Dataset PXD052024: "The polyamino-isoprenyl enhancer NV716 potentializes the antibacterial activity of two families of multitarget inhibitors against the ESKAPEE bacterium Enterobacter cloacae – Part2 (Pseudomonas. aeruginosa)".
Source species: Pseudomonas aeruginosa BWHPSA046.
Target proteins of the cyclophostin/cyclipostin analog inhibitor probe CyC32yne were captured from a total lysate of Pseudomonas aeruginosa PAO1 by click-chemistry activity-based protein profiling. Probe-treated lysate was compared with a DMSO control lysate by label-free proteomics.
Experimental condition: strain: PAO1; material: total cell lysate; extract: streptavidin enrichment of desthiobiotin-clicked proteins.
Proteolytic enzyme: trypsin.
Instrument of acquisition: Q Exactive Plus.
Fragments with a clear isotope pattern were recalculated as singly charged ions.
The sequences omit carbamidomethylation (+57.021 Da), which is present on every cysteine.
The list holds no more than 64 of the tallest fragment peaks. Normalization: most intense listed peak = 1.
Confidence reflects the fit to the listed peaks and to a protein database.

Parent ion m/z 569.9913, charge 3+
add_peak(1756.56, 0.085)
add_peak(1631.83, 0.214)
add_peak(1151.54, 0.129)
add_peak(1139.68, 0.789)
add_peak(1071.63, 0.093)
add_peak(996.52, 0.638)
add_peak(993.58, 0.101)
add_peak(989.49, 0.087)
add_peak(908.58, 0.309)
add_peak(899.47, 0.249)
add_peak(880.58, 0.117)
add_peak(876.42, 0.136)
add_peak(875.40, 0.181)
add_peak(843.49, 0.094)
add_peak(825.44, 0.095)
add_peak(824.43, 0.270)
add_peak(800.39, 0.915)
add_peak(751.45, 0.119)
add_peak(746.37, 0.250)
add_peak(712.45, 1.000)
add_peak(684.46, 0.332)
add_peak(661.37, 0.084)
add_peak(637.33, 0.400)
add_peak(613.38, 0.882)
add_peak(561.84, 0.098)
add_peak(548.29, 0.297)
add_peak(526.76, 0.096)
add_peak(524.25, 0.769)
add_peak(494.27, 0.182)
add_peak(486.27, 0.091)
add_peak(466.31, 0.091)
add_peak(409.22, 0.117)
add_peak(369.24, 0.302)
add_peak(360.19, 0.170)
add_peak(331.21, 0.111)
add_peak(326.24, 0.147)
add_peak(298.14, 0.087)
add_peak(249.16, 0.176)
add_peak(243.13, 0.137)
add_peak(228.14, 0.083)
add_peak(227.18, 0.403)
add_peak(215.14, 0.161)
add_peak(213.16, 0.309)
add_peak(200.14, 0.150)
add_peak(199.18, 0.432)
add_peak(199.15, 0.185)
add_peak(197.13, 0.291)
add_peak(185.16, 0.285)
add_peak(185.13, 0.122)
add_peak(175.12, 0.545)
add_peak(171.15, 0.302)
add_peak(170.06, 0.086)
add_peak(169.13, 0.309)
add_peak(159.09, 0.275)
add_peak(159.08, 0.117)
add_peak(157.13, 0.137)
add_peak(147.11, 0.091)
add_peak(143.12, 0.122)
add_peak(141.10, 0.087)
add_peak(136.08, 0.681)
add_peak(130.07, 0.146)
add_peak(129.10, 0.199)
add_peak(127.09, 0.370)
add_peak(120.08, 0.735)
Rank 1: RPIVFVPVYIGYER, 0.99
Chemical formula: C83H126N20O19; Theoretical neutral mass: 1706.9508 Da; Intensity explained: 53%; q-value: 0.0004; Taxon: Pseudomonas aeruginosa; Precursor neutral mass: 1706.952 Da
Fragment annotation:
ion	m/z
y1	175.12
y4	524.25
y5	637.33
y6	800.39
y7	899.47
y8	996.52
b4	466.31
b5	613.38
b6	712.45
b8	908.58
b9	1071.63
a6	684.46
a8	880.58
internal-VP-CO	169.13
internal-IV-CO	185.16
internal-VP	197.13
internal-IV	213.16
internal-PVY	360.19
F immonium	120.08
Y immonium	136.08